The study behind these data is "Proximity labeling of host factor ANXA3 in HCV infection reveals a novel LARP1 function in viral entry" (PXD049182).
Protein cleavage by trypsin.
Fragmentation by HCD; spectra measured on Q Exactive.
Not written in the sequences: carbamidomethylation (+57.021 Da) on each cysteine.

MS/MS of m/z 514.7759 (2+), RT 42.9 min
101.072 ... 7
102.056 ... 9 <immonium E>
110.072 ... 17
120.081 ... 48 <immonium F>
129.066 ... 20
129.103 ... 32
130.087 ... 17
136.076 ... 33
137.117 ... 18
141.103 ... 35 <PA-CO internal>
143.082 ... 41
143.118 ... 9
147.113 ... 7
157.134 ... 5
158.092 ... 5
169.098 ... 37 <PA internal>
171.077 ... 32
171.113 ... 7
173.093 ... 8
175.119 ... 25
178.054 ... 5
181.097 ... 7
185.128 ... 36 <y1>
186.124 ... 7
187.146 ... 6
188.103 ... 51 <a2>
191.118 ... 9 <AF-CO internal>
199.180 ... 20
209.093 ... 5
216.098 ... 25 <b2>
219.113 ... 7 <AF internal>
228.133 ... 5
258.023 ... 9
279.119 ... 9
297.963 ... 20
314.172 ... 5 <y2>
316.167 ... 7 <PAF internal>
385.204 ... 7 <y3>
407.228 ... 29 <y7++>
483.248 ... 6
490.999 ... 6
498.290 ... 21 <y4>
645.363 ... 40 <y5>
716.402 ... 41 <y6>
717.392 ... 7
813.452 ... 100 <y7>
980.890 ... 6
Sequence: NTPAFLAER[Label:13C(6)15N(4)]
Assignment confidence: 99%
PTMs: a heavy SILAC label on R9; Theoretical neutral mass: 1027.5326 Da; Precursor error: +4.5 ppm; Share of listed intensity explained: 56%; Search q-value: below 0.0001; Observed mass: 1027.537 Da